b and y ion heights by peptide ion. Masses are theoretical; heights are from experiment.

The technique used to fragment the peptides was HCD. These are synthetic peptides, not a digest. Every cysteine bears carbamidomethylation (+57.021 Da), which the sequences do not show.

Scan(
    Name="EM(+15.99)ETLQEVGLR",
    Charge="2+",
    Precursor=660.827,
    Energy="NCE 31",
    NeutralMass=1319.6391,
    peak_mz=[175.119,277.085,288.203,345.224,406.128,407.743,444.293,507.176,573.336,701.394,814.478,915.526,1044.568],
    abundance=[260,230,60,599,60,20,400,20,559,999,609,519,599],
    label=["y1","b2","y2","y3","b3","y7(2+)","y4","b4","y5","y6","y7","y8","y9"]
)

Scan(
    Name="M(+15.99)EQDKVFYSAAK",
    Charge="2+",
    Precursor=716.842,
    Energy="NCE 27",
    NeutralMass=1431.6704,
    peak_mz=[147.113,218.150,277.085,289.187,376.219,405.144,520.171,529.237,539.282,572.753,578.803,608.271,643.325,643.790,648.266,686.351,747.334,785.419,894.403,913.514,1028.541,1057.466,1144.498,1156.600,1215.535,1285.642,1286.572],
    abundance=[739,782,348,348,652,348,478,43,434,174,478,87,217,174,130,999,391,739,304,608,565,174,130,478,217,87,304],
    label=["y1","y2","b2","y3","y4","b3","b4","b8(2+)","y5","b9(2+)","y10(2+)","b10(2+)","y11(2+)","b11(2+)","b5","y6","b6","y7","b7","y8","y9","b8","b9","y10","b10","y11","b11"]
)

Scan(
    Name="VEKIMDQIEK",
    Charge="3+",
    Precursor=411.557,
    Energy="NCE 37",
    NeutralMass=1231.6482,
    peak_mz=[147.113,229.118,276.155,389.239,470.297,517.298,632.325,763.365,876.450],
    abundance=[999,156,636,454,78,260,532,791,519],
    label=["y1","b2","y2","y3","b4","y4","y5","y6","y7"]
)

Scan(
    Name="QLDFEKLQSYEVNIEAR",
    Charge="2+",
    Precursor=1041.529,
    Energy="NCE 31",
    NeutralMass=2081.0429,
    peak_mz=[175.119,242.150,246.156,357.177,375.199,488.283,504.245,602.326,633.288,701.394,725.388,761.383,789.910,830.437,854.433,863.444,874.467,920.957,977.499,993.500,1002.525,1080.532,1208.591,1321.675,1449.770,1480.732,1578.812,1725.881,1840.908],
    abundance=[180,160,450,260,170,80,80,250,160,270,200,80,20,270,20,70,150,80,40,350,70,869,999,909,370,20,160,70,70],
    label=["y1","b2","y2","b3","y3","y4","b4","y5","b5","y6","y12(2+)","b6","y13(2+)","y7","b14(2+)","y14(2+)","b7","y15(2+)","y16(2+)","y8","b8","y9","y10","y11","y12","b12","y13","y14","y15"]
)

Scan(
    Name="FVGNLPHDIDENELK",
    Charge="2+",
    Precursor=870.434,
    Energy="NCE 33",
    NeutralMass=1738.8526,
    peak_mz=[147.113,247.144,260.197,304.166,418.208,503.282,531.293,556.765,605.291,632.325,747.352,860.436,975.463,1112.522,1209.575],
    abundance=[170,340,230,120,290,150,140,200,230,70,340,130,290,160,999],
    label=["y1","b2","y2","b3","b4","y4","b5","y9(2+)","y10(2+)","y5","y6","y7","y8","y9","y10"]
)

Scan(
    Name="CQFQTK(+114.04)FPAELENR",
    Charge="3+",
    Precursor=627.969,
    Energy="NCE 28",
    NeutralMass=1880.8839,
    peak_mz=[175.119,289.096,289.162,414.714,418.204,436.165,454.208,488.248,527.742,531.289,564.224,609.317,659.841,660.331,665.271,723.870,731.368,797.405,828.421,907.409,975.489,1054.477,1217.627,1318.675],
    abundance=[30,160,50,450,50,100,20,70,20,110,80,60,40,230,80,10,200,60,999,40,150,60,10,10],
    label=["y1","b2","y2","y7(2+)","y3","b3","b6(2+)","y8(2+)","b7(2+)","y4","b4","y9(2+)","y10(2+)","y5","b5","y11(2+)","y6","y12(2+)","y7","b6","y8","b7","y9","y10"]
)

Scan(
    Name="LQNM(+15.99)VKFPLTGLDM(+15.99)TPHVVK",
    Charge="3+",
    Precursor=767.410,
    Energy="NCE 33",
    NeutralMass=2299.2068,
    peak_mz=[147.113,242.150,246.181,345.250,356.193,414.226,471.739,482.309,487.760,503.228,528.281,556.792,579.361,602.297,607.316,680.409,712.384,730.392,827.444,877.460,942.471,978.490,1030.039,1055.555,1087.597,1112.577,1213.625,1423.761],
    abundance=[711,898,356,220,220,254,85,119,119,271,85,102,999,305,203,305,237,85,474,491,898,85,102,237,102,576,542,119],
    label=["y1","b2","y2","y3","b3","y7(2+)","y8(2+)","y4","b8(2+)","b4","y9(2+)","y10(2+)","y5","b5","y11(2+)","y6","y13(2+)","b6","y7","b7","y8","b17(2+)","y18(2+)","y9","b9","y10","y11","y13"]
)

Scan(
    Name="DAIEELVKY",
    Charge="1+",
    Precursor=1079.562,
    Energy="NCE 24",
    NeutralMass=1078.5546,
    peak_mz=[300.155,310.176,409.245,429.198,522.329,558.241,651.371,671.325,770.393,780.414,893.498,898.488,964.535],
    abundance=[20,90,100,50,90,360,90,999,929,70,20,60,80],
    label=["b3","y2","y3","b4","y4","b5","y5","b6","b7","y6","y7","b8","y8"]
)

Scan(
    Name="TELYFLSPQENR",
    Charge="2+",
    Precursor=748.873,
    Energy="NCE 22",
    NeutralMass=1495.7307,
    peak_mz=[175.119,231.098,289.162,344.182,418.204,495.754,507.245,546.263,577.285,633.828,643.316,654.313,730.348,767.397,843.432,854.429,990.500,1153.564,1266.648],
    abundance=[10,320,30,380,20,30,190,10,50,140,549,170,999,190,529,100,599,340,110],
    label=["y1","b2","y2","b3","y3","y8(2+)","b4","y4","y9(2+)","y10(2+)","y5","b5","y6","b6","y7","b7","y8","y9","y10"]
)

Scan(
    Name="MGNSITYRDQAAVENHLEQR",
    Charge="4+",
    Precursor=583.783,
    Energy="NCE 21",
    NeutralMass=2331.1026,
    peak_mz=[189.069,303.112,390.144,576.952,610.634,648.329,677.340,715.354,734.361],
    abundance=[83,83,83,125,666,333,333,416,999],
    label=["b2","b3","b4","y14(3+)","y15(3+)","y16(3+)","y17(3+)","y18(3+)","y19(3+)"]
)

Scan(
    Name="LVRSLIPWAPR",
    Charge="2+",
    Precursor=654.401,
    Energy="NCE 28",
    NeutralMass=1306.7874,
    peak_mz=[175.119,213.160,272.172,369.261,390.261,456.293,548.325,569.377,626.341,682.461,739.425,852.509,939.541,965.593,1036.630],
    abundance=[260,80,300,380,50,100,80,589,999,470,90,160,709,160,500],
    label=["y1","b2","y2","b3","b7(2+)","b4","y9(2+)","b5","y5","b6","y6","y7","y8","b8","b9"]
)